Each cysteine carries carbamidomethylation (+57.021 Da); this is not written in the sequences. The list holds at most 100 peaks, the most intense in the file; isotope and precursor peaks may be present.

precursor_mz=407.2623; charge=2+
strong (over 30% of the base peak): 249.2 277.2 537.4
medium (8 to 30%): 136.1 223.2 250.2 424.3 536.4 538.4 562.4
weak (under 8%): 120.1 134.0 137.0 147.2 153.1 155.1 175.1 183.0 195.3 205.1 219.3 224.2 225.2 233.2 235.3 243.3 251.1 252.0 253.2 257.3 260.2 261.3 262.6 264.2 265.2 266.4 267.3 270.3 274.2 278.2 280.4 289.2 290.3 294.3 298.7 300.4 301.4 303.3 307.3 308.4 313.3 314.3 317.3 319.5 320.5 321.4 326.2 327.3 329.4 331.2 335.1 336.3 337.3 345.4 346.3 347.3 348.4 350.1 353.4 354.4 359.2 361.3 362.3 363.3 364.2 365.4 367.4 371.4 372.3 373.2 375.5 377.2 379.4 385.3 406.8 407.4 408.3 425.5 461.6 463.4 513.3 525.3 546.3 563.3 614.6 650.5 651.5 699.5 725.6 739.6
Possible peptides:
1. YLLASLK[Label:13C(6)] (confidence 99%)
PTMs: a heavy SILAC label on K7
Formula: C33[13C]6H66N8O10
Calculated monoisotopic mass: 812.5103 Da
Protein match: 26S proteasome regulatory subunit RPN9 (RPN9, Q04062)
Observed mass: 812.510 Da
Order not fixed by the main ion series: S5-K7
Annotated peaks:
y5	537.4
a2	249.2
b2	277.2
y4	424.3
y5 13C	538.4
y6	650.5
y3	353.4
b3-NH3	373.2
y3 13C	354.4
y6 13C	651.5

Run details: Material from Saccharomyces cerevisiae was analysed. The sample: material: cells; medium: synthetic complete medium (SILAC light/heavy); time: early logarithmic phase. Proteins were proteolysed with trypsin. Run on LTQ Orbitrap Velos, fragmented with CID. Fragments were measured at unit resolution, so match them within 0.5 m/z.